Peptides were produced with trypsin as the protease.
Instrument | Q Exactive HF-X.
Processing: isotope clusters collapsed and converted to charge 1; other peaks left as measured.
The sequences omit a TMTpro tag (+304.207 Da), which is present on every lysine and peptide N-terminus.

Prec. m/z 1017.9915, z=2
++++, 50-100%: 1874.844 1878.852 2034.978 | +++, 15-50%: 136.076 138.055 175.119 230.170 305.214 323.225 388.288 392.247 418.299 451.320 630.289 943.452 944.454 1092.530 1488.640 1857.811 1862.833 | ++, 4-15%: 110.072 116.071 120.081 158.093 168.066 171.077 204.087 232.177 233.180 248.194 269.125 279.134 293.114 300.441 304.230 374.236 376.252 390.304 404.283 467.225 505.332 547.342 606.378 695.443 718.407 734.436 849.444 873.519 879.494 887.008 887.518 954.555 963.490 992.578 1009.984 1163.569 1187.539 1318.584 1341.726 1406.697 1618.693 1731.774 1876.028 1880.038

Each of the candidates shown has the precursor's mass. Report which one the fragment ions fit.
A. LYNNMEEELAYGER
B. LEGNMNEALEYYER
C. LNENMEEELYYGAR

Candidate B, LEGNMNEALEYYER. Series b and y, matched ions: 2 for A, 12 for B and 3 for C.

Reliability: very high, 99%
Assignments: 136.076: Imm-Y, 158.093: y1-NH3, 175.119: y1, 305.214: intact tag, 390.304: a1, 418.299: b1, 467.225: y3, 547.342: b2, 630.289: y4, 718.407: b4, 849.444: b5, 943.452: y7, 944.454: y7 isotope, 963.490: b6, 1092.530: b7, 1163.569: b8, 1488.640: y12, 2034.978: precursor